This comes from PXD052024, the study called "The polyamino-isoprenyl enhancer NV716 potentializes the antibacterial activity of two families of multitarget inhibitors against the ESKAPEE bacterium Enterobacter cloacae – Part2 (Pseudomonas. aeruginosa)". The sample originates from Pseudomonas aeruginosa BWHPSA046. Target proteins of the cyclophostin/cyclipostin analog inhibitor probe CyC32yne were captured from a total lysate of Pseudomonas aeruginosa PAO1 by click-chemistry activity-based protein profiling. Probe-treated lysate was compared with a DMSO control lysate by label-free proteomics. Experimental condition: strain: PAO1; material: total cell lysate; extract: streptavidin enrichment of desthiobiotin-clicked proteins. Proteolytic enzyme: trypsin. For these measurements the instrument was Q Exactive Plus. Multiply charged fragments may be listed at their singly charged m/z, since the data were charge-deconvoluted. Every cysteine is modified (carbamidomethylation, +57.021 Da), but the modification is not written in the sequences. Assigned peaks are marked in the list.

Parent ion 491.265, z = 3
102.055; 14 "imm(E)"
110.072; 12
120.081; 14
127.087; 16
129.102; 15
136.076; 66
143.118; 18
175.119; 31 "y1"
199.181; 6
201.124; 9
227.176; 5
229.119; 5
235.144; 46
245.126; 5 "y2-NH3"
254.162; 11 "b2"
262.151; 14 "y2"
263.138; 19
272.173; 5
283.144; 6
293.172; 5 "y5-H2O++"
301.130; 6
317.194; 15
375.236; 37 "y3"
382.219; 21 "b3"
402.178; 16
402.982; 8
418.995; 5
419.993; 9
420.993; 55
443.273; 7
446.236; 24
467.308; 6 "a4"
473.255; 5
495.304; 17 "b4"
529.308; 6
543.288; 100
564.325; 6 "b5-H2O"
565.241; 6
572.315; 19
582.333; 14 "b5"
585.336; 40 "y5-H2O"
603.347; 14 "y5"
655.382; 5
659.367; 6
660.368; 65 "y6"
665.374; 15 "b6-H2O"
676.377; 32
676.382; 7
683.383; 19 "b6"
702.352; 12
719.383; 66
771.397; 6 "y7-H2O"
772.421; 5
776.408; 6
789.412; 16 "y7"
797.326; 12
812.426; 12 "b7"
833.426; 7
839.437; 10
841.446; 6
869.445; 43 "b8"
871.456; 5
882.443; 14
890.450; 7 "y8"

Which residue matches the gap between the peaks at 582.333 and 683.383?
A residue mass of 101.048, that of threonine (T), matches the observed gap of 101.050.

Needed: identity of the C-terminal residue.
Arginine [R].

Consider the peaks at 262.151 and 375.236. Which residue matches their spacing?
Gap 113.085: leucine or isoleucine (L/I), residue mass 113.084.

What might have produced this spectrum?
* RPQISTEGLDISR 99%

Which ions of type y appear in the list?
y1, y2, y3, y5, y6, y7 and y8.